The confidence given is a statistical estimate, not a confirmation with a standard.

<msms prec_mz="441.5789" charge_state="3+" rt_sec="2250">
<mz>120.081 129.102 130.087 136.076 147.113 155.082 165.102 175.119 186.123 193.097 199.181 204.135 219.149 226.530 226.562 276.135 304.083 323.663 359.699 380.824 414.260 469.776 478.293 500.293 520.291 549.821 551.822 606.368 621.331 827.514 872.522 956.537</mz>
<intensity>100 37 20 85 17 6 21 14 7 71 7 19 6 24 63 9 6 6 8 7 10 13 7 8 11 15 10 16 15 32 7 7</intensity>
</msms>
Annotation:
147.113  y1
204.135  y2
827.514  y8
414.260  y8(2+)
478.293  y9(2+)
551.822  y10(2+)
129.102  y1-H2O
130.087  y1-NH3
186.123  y2-H2O
469.776  y9-NH3(2+)
193.097  a2
276.135  internal FQ
120.081  immonium F
136.076  immonium Y
Candidates:
1. GYFQSVRPAIGK (0.90)
Modifications: none; Elemental formula: C61H95N17O16; Calculated monoisotopic mass: 1321.7143 Da; Mass error: +0.5 ppm; Intensity explained: 64%; Bonds covered: 5 of 11; Protein match: Argonaute-like protein (FOMPIDRAFT_1058570, S8FRA0); Position in protein: 240-251; Measured neutral mass: 1321.715 Da; Order not shown by the fragments: G1-Y2, S5-I10

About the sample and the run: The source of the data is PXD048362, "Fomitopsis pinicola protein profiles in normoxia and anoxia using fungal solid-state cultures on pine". The sample material stems from Fomitopsis pinicola. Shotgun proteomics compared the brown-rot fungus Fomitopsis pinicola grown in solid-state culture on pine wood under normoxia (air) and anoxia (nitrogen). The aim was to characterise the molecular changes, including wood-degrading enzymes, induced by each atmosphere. Enzyme: trypsin. MS instrument: Orbitrap Exploris 480.